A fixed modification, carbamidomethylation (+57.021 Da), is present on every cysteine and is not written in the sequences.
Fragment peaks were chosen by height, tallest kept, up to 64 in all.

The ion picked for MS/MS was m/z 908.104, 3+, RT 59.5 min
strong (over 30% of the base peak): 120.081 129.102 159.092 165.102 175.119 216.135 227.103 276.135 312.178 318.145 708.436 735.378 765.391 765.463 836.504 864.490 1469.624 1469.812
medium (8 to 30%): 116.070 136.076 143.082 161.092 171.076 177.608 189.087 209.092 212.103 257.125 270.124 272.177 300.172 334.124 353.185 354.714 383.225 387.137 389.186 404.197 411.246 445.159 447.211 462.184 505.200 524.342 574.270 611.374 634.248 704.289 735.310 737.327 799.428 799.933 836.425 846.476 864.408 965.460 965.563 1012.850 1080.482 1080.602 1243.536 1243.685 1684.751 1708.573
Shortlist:
- STFQQM(+15.99)WISKPEYDEAGPSIVHR (0.90)
Modified residues: oxidation on M6
Calculated monoisotopic mass: 2721.2857 Da
Share of listed intensity explained: 26%
Bonds covered: 6 of 22
Protein: Actin, gamma-enteric smooth muscle (ACTG2, P63267)
Position in protein: 351-373
Protein's organism: Homo sapiens
Precursor neutral mass: 2721.290 Da
Peak identities: 175.119: y(1) +R, 312.178: y(2) +H, 411.246: y(3) +V, 354.714: y(6)++ +PSI, 383.225: y(7)++ +G, 189.087: b(2) +ST, 171.076: b(2)-H2O, 318.145: b(3)-H2O, 574.270: b(5)-H2O, 161.092: a(2), 462.184: internal QM(+15.99)W, 120.081: immonium F, 136.076: immonium Y, 159.092: immonium W

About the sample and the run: In terms of species, the sample is from Homo sapiens. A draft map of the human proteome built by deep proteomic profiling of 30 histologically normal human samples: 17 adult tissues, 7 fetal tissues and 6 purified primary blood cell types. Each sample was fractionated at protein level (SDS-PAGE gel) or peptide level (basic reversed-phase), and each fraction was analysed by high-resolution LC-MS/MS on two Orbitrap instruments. Conditions of this sample: clinical group: histologically normal; time: adult; material: colon; extract: SDS-PAGE gel protein fractionation; method: gel fractionation, LTQ Orbitrap Elite; fraction: 23. Ions fragmented via HCD.